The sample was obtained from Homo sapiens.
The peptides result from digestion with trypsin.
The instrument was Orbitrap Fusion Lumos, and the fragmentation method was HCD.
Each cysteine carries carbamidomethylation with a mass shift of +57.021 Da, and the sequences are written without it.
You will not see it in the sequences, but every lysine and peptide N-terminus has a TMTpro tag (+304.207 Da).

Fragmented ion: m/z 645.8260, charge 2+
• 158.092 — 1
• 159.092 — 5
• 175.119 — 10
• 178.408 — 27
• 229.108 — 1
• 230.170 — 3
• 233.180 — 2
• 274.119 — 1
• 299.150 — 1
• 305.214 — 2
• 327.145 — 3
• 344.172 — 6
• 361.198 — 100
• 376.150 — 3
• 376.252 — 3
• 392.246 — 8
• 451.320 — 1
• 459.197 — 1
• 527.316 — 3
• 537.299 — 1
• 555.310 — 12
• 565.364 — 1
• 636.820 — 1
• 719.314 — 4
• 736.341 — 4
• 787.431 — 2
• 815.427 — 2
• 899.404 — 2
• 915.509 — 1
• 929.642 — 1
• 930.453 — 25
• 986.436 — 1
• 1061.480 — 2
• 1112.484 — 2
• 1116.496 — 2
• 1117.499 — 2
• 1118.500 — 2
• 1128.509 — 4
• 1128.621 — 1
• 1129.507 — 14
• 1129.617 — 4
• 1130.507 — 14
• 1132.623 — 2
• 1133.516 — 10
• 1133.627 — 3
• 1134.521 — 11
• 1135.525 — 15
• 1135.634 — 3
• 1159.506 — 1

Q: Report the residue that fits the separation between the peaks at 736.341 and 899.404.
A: The gap amounts to 163.063; the matching residue is tyrosine (Y) at residue mass 163.063.

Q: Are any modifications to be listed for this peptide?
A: The answer is no.

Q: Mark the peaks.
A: y1 +R 175.119 | y2 +W 361.198 | y5 +PYD 736.341 | y6 +Y 899.404 | b1 +S 392.246 | b2 +Y 555.310 | b4 +PY 815.427 | b5 +D 930.453 | y1-17 158.092 | y2-17 344.172 | y3-17 459.197 | y5-17 719.314 | b2-18 537.299 | a2 527.316 | a4 787.431 | precursor-18(2+) 636.820 | int(PYD) 376.150 | immonium W 159.092 | intact tag 305.214

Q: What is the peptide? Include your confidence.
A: SYPYDWR
Est. probability: 98%
Next best: none

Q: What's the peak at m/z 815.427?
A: The ion at m/z 815.427 is b4, corresponding to the first 4 residues (SYPY), charge 1+.

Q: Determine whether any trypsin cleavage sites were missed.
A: Zero missed sites.